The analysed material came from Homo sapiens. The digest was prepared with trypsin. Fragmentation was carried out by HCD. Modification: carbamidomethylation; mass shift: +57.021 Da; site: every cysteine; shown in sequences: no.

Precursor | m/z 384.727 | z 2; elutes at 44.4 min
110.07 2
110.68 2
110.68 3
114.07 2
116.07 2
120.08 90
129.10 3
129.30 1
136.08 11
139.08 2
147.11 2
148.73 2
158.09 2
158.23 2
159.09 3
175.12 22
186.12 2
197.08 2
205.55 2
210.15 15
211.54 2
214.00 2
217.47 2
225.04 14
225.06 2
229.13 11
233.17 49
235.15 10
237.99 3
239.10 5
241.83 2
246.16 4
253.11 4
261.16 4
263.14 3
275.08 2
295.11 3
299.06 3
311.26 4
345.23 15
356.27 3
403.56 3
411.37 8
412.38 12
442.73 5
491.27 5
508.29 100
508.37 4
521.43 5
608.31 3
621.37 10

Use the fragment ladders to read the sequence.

A precursor at m/z 384.727 with charge 2+ means a neutral mass of 767.439 Da.

Reading the y ions from the C-terminus, with water plus a proton (19.018) as the start:
y1 175.12: +156.10 = R
y2 246.16: +71.04 = A
y3 345.23: +99.07 = V
y4 508.29: +163.06 = Y
y5 621.37: +113.08 = L/I
Between the last y ion and the whole peptide (MH+): 147.08 = F

We match the spectrum to FLYVAR, calculated mass 767.433 Da. Telling L from I takes more than these masses.

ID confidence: 0.98
Matched peaks: 175.12 is y1 | 246.16 is y2 | 345.23 is y3 | 508.29 is y4 | 621.37 is y5 | 261.16 is b2 | 158.09 is y1-NH3 | 229.13 is y2-NH3 | 491.27 is y4-NH3 | 233.17 is a2 | 235.15 is internal YV-CO | 263.14 is internal YV | 120.08 is immonium F | 136.08 is immonium Y